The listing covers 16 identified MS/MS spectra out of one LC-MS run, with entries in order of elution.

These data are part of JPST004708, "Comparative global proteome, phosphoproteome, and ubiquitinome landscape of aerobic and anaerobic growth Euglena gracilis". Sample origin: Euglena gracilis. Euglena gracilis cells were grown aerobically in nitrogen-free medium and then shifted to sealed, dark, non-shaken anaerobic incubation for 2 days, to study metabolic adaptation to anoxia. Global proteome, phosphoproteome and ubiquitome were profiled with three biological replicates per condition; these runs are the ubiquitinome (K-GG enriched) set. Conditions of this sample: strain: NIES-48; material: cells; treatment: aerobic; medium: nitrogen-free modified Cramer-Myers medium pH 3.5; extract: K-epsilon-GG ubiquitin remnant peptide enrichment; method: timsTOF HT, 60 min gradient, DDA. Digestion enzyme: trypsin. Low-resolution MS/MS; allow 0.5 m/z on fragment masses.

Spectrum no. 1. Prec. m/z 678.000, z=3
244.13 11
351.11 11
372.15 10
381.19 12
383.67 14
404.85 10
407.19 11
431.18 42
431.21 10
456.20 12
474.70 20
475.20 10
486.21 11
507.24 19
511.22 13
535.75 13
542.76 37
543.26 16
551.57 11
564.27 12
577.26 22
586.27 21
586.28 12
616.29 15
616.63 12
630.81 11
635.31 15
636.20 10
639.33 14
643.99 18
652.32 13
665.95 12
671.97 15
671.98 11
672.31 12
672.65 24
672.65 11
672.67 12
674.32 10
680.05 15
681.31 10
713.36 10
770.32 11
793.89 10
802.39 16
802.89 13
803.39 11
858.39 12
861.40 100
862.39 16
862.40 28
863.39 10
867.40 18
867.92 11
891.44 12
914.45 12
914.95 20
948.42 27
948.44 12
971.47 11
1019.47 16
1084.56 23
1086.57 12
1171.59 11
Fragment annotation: 244.13 = y2, 861.40 = y8, 431.18 = y8++, 948.42 = y9, 474.70 = y9++, 1019.47 = y10, 630.81 = y12++, 681.31 = y13++, 802.39 = y14++, 507.24 = b8++, 1084.56 = b9, 542.76 = b9++, 1171.59 = b10, 586.27 = b10++, 862.39 = y8 isotope
Assignment: GEIEK[+114.0429]TQIASPSGTQM[+15.9949]PK
Estimated confidence: secure, 98%
Residues the ladder does not order: G1-E4, Q7-I8, P11-M16, P17-K18

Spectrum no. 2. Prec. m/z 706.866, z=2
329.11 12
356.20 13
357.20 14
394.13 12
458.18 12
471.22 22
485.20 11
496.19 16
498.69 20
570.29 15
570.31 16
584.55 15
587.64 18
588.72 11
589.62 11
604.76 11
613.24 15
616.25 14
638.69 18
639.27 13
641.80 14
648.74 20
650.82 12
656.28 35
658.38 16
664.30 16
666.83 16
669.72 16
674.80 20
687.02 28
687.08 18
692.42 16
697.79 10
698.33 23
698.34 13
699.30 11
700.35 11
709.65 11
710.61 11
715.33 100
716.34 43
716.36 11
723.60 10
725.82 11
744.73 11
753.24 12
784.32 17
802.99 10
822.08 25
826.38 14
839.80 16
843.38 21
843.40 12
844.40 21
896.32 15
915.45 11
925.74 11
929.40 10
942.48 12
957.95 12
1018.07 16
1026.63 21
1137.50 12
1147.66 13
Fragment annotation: 715.33 = y5, 843.38 = y6, 942.48 = y7, 356.20 = b3, 471.22 = b4, 570.31 = b5, 826.38 = y6-NH3, 697.79 = precursor-H2O++, 716.34 = y5 isotope
Assignment: LKNDVQPWQER
Estimated confidence: secure, 98%
Residues the ladder does not order: L1-N3, P7-R11

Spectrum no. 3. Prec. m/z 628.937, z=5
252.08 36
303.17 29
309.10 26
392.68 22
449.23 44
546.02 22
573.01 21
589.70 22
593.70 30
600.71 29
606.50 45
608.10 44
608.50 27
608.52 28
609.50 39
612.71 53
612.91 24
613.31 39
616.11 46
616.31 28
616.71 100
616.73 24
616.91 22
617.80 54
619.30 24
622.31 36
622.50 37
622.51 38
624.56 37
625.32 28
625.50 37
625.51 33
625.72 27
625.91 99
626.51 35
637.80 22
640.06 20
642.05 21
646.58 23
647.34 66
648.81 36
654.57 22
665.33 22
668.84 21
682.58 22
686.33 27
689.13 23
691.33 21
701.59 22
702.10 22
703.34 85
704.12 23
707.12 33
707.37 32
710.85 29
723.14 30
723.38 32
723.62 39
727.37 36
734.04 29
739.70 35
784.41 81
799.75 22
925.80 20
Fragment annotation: 303.17 = y3, 647.34 = y7, 784.41 = y8, 392.68 = y8++, 252.08 = b2, 309.10 = b3, 703.34 = b19+++
Assignment: NHGIHFRVLAKTLRM[+15.9949]SGGDHLHSGTVVGK
Estimated confidence: probable, 90%
Residues the ladder does not order: N1-H2, I4-D19, H20-L21, S23-V26, V27-K29

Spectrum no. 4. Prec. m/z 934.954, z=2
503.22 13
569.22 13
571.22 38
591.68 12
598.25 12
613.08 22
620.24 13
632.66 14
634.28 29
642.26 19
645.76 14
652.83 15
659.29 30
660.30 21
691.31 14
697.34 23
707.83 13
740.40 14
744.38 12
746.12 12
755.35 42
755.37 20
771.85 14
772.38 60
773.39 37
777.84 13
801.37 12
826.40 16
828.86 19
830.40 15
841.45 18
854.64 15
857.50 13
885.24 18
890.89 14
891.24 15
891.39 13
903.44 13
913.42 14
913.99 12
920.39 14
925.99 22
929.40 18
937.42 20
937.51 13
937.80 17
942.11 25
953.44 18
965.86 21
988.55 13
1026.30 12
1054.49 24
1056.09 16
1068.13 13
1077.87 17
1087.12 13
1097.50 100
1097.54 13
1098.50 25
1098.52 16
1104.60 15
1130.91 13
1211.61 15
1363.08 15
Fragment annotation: 953.44 = y9, 1097.50 = y11, 771.85 = y15++, 659.29 = b6, 772.38 = b7, 571.22 = b5-NH3, 642.26 = b6-NH3, 755.35 = b7-NH3, 744.38 = a7, 801.37 = a8, 925.99 = precursor-H2O++, 773.39 = b7 isotope
Assignment: VLNNM[+15.9949]AIGSSLYDEAGAK
Estimated confidence: probable, 90%
Residues the ladder does not order: V1-N3, N4-A6, G8-S9, S10-K18

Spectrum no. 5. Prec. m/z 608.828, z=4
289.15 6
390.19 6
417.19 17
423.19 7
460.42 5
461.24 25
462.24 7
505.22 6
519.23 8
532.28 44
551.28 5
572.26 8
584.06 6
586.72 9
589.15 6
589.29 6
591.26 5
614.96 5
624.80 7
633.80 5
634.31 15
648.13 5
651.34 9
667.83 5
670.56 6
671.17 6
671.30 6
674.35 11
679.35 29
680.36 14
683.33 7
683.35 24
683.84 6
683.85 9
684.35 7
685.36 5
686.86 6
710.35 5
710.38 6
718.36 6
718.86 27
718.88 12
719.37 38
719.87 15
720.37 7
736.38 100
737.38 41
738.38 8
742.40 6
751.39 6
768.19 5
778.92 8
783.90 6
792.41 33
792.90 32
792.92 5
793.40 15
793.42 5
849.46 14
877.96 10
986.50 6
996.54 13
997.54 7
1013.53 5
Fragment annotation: 289.15 = y3, 461.24 = y5, 532.28 = y6, 679.35 = y7, 736.38 = y8, 849.46 = y9, 996.54 = y10, 390.19 = b7++, 633.80 = b11++, 683.35 = b12++, 718.86 = b13++, 792.41 = b14++, 877.96 = b16++, 718.36 = y8-H2O, 674.35 = b12-H2O++, 462.24 = y5 isotope, 737.38 = y8 isotope, 997.54 = y10 isotope
Assignment: EAEIKHARLAM[+15.9949]VAFLGFATAAAK
Estimated confidence: secure, 99%
Residues the ladder does not order: E1-A7, R8-M11, T19-A20, A21-K23

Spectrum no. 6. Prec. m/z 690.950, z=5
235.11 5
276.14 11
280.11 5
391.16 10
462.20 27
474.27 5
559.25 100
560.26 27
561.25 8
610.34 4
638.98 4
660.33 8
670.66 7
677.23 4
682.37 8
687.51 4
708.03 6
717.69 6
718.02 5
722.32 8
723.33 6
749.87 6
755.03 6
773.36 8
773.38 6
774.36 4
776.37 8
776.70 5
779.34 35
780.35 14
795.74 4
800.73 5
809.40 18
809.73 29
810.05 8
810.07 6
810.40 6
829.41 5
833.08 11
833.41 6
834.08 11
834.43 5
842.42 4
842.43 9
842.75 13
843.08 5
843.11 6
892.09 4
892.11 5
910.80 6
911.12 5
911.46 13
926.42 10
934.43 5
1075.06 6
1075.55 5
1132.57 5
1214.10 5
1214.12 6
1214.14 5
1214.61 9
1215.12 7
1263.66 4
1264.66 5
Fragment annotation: 276.14 = y2, 391.16 = y3, 462.20 = y4, 559.25 = y5, 280.11 = y5++, 722.32 = y6, 779.34 = y7, 926.42 = y8, 833.41 = b15++, 911.46 = b16++, 1075.06 = b19++, 809.73 = b22+++, 842.75 = b23+++, 235.11 = a2, 560.26 = y5 isotope, 780.35 = y7 isotope
Assignment: VYTSRYIGSMVGDVHRTLLYGGVFGYPADTR
Estimated confidence: probable, 90%
Residues the ladder does not order: V1-H15, T17-L19, Y20-G22, T30-R31

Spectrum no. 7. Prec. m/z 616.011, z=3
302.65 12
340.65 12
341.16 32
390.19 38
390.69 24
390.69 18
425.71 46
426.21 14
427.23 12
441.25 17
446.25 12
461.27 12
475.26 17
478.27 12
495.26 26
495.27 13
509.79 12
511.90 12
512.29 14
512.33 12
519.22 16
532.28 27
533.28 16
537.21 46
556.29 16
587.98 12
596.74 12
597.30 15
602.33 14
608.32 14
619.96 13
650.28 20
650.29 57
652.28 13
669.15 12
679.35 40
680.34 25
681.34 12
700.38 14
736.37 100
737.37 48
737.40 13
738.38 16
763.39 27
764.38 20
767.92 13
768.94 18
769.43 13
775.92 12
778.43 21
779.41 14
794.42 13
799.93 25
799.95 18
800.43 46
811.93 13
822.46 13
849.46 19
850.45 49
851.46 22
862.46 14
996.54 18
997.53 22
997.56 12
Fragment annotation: 461.27 = y5, 532.28 = y6, 679.35 = y7, 736.37 = y8, 849.46 = y9, 996.54 = y10, 478.27 = b4, 341.16 = b6++, 997.53 = b9, 822.46 = a8, 390.19 = b7++ or b11+++, 425.71 = y9++ or b8++, 850.45 = b8 or b17++, 737.37 = y8 isotope
Assignment: HARLAMVAFLGFATAAAK
Estimated confidence: secure, 99%
Residues the ladder does not order: H1-L4, A5-M6, V7-A8, T14-K18

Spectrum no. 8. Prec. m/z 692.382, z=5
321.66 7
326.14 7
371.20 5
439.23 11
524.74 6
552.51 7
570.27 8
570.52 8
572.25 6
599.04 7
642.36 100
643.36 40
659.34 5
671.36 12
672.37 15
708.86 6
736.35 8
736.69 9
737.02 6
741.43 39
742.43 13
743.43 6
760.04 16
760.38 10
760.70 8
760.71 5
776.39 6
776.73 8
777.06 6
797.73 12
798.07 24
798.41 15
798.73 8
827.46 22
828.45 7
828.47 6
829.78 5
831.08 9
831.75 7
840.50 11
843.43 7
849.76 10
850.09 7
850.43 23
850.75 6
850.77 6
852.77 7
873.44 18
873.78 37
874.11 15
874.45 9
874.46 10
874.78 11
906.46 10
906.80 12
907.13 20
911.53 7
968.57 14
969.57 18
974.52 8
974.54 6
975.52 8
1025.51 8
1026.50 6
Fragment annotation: 642.36 = y6, 741.43 = y7, 840.50 = y8, 911.53 = y9, 968.57 = y10, 736.69 = b18+++, 760.38 = b19+++, 798.07 = b20+++, 831.08 = b21+++, 873.78 = b23+++, 906.80 = b24+++, 643.36 = y6 isotope, 742.43 = y7 isotope
Assignment: VFERM[+15.9949]RVSEVYHGRLAM[+15.9949]LAIVGAVVPDILGK
Estimated confidence: probable, 90%
Residues the ladder does not order: V1-L18, P26-K31

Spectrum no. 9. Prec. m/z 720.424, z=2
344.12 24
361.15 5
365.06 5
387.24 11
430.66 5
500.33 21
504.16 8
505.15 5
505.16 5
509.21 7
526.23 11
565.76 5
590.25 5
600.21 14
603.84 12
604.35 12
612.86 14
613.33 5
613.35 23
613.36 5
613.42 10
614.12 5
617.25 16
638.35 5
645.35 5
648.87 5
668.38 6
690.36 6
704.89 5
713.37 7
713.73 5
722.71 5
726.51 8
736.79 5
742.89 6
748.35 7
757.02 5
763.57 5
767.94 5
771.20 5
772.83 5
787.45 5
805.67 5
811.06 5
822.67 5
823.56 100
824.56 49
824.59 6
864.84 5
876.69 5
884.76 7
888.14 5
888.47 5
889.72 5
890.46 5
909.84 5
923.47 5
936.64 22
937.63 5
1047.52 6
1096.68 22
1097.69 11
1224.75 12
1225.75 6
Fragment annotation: 387.24 = y3, 500.33 = y4, 613.35 = y5, 726.51 = y6, 823.56 = y7, 936.64 = y8, 1096.68 = y9, 1224.75 = y10, 612.86 = y10++, 344.12 = b3, 504.16 = b4, 617.25 = b5, 600.21 = b5-NH3, 923.47 = b8-NH3, 824.56 = y7 isotope, 937.63 = y8 isotope, 1097.69 = y9 isotope, 1225.75 = y10 isotope
Assignment: SQQC[+57.0215]LPLILIVR
Estimated confidence: secure, 99%
Residues the ladder does not order: S1-Q2, I10-R12

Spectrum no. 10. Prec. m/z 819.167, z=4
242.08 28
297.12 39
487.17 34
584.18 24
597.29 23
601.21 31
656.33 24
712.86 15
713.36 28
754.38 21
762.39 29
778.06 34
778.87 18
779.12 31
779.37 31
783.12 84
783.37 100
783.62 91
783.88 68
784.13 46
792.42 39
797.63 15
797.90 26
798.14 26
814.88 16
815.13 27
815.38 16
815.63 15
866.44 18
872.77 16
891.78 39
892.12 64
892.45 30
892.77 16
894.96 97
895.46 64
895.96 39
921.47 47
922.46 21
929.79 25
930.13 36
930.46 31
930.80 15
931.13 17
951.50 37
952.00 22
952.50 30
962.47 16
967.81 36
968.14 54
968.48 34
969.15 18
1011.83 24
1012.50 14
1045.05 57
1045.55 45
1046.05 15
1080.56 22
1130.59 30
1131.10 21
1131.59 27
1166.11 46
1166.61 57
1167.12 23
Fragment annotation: 792.42 = y7, 921.47 = y8, 712.86 = y12++, 762.39 = y13++, 797.90 = y14++, 866.44 = y15++, 894.96 = y16++, 597.29 = y16+++, 951.50 = y17++, 1045.05 = y18++, 1080.56 = y19++, 1130.59 = y20++, 754.38 = y20+++, 1166.61 = y21++, 778.06 = y21+++, 892.12 = y25+++, 930.13 = y26+++, 968.14 = y27+++, 1011.83 = y28+++, 242.08 = b3, 487.17 = b5, 601.21 = b6, 584.18 = b6-NH3, 814.88 = precursor-H2O++++, 922.46 = y8 isotope
Assignment: SGPMNNGDGIATAWLGHAVFIDKEGNSLFVR
Estimated confidence: secure, 99%
Residues the ladder does not order: S1-P3, G7-I10, F20-K23, G25-R31

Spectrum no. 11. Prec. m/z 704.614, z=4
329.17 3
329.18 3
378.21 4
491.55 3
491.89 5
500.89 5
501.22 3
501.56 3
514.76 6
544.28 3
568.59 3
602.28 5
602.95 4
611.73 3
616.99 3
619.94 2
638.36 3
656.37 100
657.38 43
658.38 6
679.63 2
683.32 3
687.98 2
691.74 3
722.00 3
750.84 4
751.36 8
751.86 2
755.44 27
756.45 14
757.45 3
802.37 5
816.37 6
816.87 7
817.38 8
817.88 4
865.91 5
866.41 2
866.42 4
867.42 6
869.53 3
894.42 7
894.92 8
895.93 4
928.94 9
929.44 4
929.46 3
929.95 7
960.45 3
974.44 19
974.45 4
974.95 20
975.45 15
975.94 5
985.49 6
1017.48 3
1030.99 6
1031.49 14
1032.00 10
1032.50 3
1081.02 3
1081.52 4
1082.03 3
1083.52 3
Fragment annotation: 656.37 = y6, 755.44 = y7, 683.32 = b6, 974.95 = b17++, 1031.49 = b18++, 657.38 = y6 isotope, 756.45 = y7 isotope
Assignment: VAEVFHGRLAM[+15.9949]LC[+57.0215]MVGC[+57.0215]IVPELLGK
Estimated confidence: probable, 85%
Runners-up: VAEVFHGRLAMLC[+57.0215]M[+15.9949]VGC[+57.0215]IVPELLGK, outside chance, 5%
Residues the ladder does not order: V1-H6, G7-C17, P20-K25

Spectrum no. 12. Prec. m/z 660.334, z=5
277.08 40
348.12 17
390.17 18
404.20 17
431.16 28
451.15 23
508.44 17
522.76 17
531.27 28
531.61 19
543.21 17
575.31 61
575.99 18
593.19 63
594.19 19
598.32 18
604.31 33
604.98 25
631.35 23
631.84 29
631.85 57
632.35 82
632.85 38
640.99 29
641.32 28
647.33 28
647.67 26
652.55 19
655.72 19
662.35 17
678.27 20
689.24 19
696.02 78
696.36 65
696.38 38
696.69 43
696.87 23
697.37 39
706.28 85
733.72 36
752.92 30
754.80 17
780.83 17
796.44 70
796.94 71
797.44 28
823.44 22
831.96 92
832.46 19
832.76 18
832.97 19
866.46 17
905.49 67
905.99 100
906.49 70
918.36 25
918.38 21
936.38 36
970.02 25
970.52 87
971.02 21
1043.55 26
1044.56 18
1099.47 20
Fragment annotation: 631.85 = y12++, 752.92 = y14++, 796.94 = y15++, 531.61 = y15+++, 831.96 = y16++, 905.99 = y17++, 604.31 = y17+++, 970.52 = y18++, 647.33 = y18+++, 1043.55 = y19++, 733.72 = y20+++, 593.19 = b5, 706.28 = b6, 936.38 = b8, 1099.47 = b9, 689.24 = b6-NH3, 918.36 = b8-H2O, 451.15 = a4, 678.27 = a6, 575.31 = y11++ or b5-H2O, 696.36 = y19+++ or y13++, 594.19 = b5 isotope
Assignment: YGEENIETYLFEFASLELGAAHRSKVPAR
Estimated confidence: probable, 90%
Residues the ladder does not order: Y1-N5, E7-T8, L16-E17, L18-R29

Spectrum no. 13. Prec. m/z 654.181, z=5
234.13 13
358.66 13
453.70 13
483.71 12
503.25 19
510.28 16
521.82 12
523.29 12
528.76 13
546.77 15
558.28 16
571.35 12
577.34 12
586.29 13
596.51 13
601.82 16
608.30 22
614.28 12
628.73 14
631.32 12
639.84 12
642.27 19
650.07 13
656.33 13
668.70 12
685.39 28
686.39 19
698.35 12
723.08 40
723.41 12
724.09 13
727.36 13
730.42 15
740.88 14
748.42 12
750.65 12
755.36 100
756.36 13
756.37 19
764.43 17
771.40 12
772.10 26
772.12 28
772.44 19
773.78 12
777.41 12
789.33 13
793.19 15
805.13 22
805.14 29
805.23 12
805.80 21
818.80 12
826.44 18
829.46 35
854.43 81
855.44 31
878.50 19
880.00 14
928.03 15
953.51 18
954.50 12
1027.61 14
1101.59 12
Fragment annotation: 503.25 = y4, 730.42 = y6, 521.82 = y9++, 571.35 = y10++, 764.43 = y14++, 829.46 = y15++, 878.50 = y16++, 928.03 = y17++, 1027.61 = y19++, 723.08 = y20+++, 698.35 = b7, 755.36 = b8, 854.43 = b9, 953.51 = b10, 523.29 = a6, 727.36 = a8, 826.44 = a9, 685.39 = y12++ or y19+++, 756.36 = b8 isotope, 855.44 = b9 isotope, 954.50 = b10 isotope
Assignment: VIGHGSFGVVFLAKVVETGEVVAIKKVLQDK
Estimated confidence: secure, 99%
Residues the ladder does not order: V1-F7, A13-K14, T18-V21, A23-K25, K26-V27, L28-K31

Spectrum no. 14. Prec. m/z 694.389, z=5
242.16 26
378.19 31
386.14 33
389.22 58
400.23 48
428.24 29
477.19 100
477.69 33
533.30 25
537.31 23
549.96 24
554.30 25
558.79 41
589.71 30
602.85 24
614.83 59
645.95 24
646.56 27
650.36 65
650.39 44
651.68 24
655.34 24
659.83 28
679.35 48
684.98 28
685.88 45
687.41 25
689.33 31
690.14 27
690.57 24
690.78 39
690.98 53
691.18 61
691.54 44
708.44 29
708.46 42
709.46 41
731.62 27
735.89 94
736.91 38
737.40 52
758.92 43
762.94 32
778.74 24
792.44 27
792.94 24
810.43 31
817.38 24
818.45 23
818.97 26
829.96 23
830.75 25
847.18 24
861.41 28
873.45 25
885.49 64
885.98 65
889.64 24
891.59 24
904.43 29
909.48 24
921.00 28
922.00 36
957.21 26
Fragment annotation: 792.44 = y14++, 885.98 = y16++, 921.00 = y17++, 537.31 = b5, 650.36 = b6, 891.59 = b8, 533.30 = b10++, 685.88 = b13++, 690.98 = precursor-H2O^5
Assignment: PLVQVLKISSFSAEQAGEILEIAMDIKANPKK
Estimated confidence: probable, 90%
Residues the ladder does not order: P1-V5, K7-I8, F11-A13, E14-Q15, G17-E18, I19-K32

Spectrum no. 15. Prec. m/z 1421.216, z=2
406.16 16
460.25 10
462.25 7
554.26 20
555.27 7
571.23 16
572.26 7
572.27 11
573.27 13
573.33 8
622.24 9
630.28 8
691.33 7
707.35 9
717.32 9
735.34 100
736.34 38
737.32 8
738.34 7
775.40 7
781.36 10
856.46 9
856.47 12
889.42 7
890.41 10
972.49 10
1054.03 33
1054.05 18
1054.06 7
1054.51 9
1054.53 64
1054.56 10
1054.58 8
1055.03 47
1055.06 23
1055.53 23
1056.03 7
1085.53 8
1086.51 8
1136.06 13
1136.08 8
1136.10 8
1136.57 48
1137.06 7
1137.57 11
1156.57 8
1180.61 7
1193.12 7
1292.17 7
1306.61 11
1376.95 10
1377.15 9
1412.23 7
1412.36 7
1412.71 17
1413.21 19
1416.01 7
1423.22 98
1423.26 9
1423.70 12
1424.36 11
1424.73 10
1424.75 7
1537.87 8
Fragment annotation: 460.25 = y4, 573.27 = y5, 856.47 = y8, 1085.53 = y10, 1156.57 = y11, 1054.53 = y21++, 735.34 = b6, 889.42 = b8, 554.26 = b5-H2O, 717.32 = b6-H2O, 707.35 = a6, 1412.36 = precursor-H2O++, 736.34 = b6 isotope
Assignment: ELDTLYPGGPFDPLGLANDPDALAELK
Estimated confidence: probable, 90%
Residues the ladder does not order: E1-Y6, P7-G8, G9-L16, N18-D19, P20-A22, A24-K27

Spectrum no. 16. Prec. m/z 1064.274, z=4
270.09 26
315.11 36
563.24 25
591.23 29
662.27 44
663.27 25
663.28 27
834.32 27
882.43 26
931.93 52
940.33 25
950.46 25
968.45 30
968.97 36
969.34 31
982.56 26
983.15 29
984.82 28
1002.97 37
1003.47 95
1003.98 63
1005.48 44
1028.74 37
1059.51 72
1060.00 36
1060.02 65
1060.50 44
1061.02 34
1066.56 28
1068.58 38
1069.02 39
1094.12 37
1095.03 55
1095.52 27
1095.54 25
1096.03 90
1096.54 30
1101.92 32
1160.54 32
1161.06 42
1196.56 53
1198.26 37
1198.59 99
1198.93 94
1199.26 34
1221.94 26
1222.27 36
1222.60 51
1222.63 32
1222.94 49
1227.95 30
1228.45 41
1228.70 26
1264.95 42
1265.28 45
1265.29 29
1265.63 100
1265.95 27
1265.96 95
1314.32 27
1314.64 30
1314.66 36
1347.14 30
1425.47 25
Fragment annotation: 1095.03 = y19++, 1160.54 = y20++, 1198.59 = y33+++, 1222.27 = y34+++, 1314.32 = y36+++, 315.11 = b3, 591.23 = b5, 662.27 = b6, 834.32 = b8, 968.45 = b19++, 1069.02 = b21++, 563.24 = a5, 1196.56 = b24++ or y21++, 1265.28 = y35+++ or b36+++
Assignment: GAWFEAGDSVDGLKLGFIAMAIAAPTEYWRGHGGFNWQK
Estimated confidence: probable, 90%
Residues the ladder does not order: G1-W3, F4-E5, G7-D8, S9-A19, I22-K39